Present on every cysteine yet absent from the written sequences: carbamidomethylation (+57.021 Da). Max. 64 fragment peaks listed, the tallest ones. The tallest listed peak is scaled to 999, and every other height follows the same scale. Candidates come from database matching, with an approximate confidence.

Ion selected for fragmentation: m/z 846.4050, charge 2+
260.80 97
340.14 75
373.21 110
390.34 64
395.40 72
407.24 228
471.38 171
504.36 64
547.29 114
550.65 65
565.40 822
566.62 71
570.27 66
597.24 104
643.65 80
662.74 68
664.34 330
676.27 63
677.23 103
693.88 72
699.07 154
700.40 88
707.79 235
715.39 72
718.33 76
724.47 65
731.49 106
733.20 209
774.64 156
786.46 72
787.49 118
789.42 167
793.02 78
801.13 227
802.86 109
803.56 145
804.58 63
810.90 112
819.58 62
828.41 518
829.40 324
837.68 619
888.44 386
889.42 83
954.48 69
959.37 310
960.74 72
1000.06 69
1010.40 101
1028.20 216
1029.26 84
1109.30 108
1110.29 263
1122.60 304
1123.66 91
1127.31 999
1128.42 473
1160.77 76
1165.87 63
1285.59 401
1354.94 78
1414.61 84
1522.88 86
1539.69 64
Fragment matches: b3 = 407.24 | y9-H2O^2+ = 471.38 | y5-H2O = 547.29 | y5 = 565.40 | b4 = 570.27 | y11^2+ = 643.65 | y6 = 664.34 | b11^2+ = 677.23 | y12-H2O^2+ = 699.07 | y12^2+ = 707.79 | b5-H2O = 715.39 | b5 = 733.20 | y13^2+ = 789.42 | parent-H2O^2+ = 837.68 | y8 = 888.44 | y8 isotope = 889.42 | y9 = 959.37 | b8-H2O = 1010.40 | b8 = 1028.20 | b8 isotope = 1029.26 | b9-H2O = 1109.30 | b9-NH3 = 1110.29 | y10 = 1122.60 | y10 isotope = 1123.66 | b9 = 1127.31 | b9 isotope = 1128.42 | y11 = 1285.59 | y12 = 1414.61 | b13 = 1539.69
Candidates, best first:
- NYEYYASHVPESVK(+6)	0.99
Molecular formula: C71[13C]6H108N18O25
Monoisotopic mass: 1690.7934 Da
Precursor mass error: +1.2 ppm
Share of listed intensity explained: 66%
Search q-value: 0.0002
From protein: 3'(2'),5'-bisphosphate nucleotidase 1 (Bpnt1, Q9Z0S1)
Organism: Mus musculus
Neutral mass: 1690.795 Da
Order not fixed by the main ion series: S7-H8, P10-E11, S12-V13

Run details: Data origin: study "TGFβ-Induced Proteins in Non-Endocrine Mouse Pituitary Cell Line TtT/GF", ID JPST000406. Sample origin: Mus musculus. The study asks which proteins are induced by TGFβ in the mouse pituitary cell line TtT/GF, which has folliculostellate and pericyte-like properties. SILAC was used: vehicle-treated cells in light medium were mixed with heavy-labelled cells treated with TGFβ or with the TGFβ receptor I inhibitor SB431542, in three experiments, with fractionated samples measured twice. Conditions of this sample: strain: TtT/GF; material: cultured cells; silac mix: vehicle (light) and TGFβ (heavy); fraction: fraction 8. Protease: trypsin. Measured on LTQ Orbitrap. Fragment masses are of low resolution, good to about 0.5 m/z.